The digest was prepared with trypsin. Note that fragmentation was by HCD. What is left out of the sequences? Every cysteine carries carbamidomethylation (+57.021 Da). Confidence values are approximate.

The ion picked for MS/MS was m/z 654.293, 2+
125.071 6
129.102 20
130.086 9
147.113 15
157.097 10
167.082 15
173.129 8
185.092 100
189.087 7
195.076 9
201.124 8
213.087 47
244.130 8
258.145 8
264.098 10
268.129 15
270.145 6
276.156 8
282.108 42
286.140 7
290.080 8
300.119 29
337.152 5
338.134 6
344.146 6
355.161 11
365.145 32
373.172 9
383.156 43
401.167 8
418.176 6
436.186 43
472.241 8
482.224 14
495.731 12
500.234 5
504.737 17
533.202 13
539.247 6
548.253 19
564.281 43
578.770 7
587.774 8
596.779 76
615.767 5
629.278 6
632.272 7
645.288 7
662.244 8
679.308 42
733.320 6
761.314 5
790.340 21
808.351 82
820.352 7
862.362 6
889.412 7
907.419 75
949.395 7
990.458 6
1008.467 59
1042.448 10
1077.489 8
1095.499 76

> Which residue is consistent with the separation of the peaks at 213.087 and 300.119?
Spacing 87.032 -> serine (S), residue mass 87.032.

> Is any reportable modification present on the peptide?
None.

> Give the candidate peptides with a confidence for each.
DPSTVEDKCEK (prob. 0.99)

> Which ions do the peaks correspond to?
129.102 y1-H2O, 130.086 y1-NH3, 147.113 y1, 173.129 int(TV-CO), 185.092 a2, 189.087 int(ST), 195.076 b2-H2O, 201.124 int(TV), 213.087 b2, 244.130 int(DK), 258.145 y2-H2O, 268.129 int(PST-H2O), 276.156 y2, 282.108 b3-H2O, 286.140 int(PST), 290.080 int(CE), 300.119 b3, 344.146 int(VED), 373.172 a4, 383.156 b4-H2O, 401.167 b4, 418.176 y3-H2O, 436.186 y3, 472.241 a5, 482.224 b5-H2O, 495.731 y8-H2O^2+, 500.234 b5, 504.737 y8^2+, 533.202 int(EDKC), 539.247 y9-H2O^2+, 548.253 y9^2+, 564.281 y4, 587.774 y10-H2O^2+, 596.779 y10^2+, 629.278 b6, 645.288 parent-H2O^2+, 679.308 y5, 790.340 y6-H2O, 808.351 y6, 889.412 y7-H2O, 907.419 y7, 990.458 y8-H2O, 1008.467 y8, 1077.489 y9-H2O, 1095.499 y9

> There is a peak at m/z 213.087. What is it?
Identity of m/z 213.087: b2 - the first 2 residues (DP), charge 1+.

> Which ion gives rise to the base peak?
Ion a2 is the peak at m/z 185.092: the first 2 residues (DP), charge 1+, minus CO.

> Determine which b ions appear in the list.
b2, b3, b4, b5 and b6.